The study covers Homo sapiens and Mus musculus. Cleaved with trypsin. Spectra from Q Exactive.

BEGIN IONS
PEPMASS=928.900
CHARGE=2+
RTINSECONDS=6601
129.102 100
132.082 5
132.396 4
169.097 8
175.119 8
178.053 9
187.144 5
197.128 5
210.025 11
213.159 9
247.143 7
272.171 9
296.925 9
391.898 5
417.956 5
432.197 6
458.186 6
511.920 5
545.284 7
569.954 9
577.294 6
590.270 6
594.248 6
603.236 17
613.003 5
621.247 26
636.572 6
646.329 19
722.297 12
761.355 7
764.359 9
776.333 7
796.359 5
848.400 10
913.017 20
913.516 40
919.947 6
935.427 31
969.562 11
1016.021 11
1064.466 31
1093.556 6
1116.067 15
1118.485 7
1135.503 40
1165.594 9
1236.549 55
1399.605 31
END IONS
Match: C(pyrocam)WKYTAESSDTLC(cam)PR
Match confidence: 75%
Could also be: something unlisted [25%]
Peaks accounted for: 175.119 [y_1+]; 272.171 [y_2+]; 432.197 [y_3+]; 458.186 [b_3+]; 545.284 [y_4+]; 603.236 [b_4-H2O+]; 621.247 [b_4+]; 646.329 [y_5+]; 722.297 [b_5+]; 761.355 [y_6+]; 764.359 [y_13++]; 848.400 [y_7+]; 935.427 [y_8+]; 1064.466 [y_9+]; 1118.485 [y_10-NH3+]; 1135.503 [y_10+]; 1236.549 [y_11+]; 1399.605 [y_12+]